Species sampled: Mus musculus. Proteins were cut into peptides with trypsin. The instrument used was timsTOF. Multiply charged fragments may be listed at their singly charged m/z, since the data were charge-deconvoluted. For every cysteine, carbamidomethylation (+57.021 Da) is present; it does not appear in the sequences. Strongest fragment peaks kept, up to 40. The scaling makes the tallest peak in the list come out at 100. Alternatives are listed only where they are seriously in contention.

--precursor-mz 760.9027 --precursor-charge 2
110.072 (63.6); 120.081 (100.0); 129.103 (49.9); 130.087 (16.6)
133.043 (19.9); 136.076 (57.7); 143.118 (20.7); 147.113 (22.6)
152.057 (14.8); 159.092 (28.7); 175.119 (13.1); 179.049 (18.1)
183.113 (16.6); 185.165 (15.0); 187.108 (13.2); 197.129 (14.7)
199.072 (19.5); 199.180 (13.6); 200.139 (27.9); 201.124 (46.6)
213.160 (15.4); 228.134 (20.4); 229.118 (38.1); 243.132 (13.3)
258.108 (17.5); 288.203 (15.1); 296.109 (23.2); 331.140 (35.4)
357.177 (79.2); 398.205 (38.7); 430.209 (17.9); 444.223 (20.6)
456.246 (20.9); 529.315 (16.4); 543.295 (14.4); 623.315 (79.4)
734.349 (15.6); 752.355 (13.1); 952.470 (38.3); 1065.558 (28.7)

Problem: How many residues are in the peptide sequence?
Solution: The peptide is 13 residues long.

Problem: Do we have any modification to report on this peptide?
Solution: No reportable modification.

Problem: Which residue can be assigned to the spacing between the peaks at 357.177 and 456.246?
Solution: The peaks are 99.069 apart, matching valine (V) with residue mass 99.068.

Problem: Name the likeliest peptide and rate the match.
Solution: VEQVLSLEPQHEL (99%)

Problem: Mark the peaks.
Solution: 623.315 (y5); 357.177 (b3); 110.072 (Imm-H); 201.124 (a2); 398.205 (y3); 952.470 (y8); 229.118 (b2); 1065.558 (y9); 200.139 (internal QV-28); 456.246 (b4); 228.134 (internal QV); 258.108 (internal EQ); 734.349 (y6-18); 213.160 (internal VL); 185.165 (internal VL-28); 243.132 (y2-18); 752.355 (y6)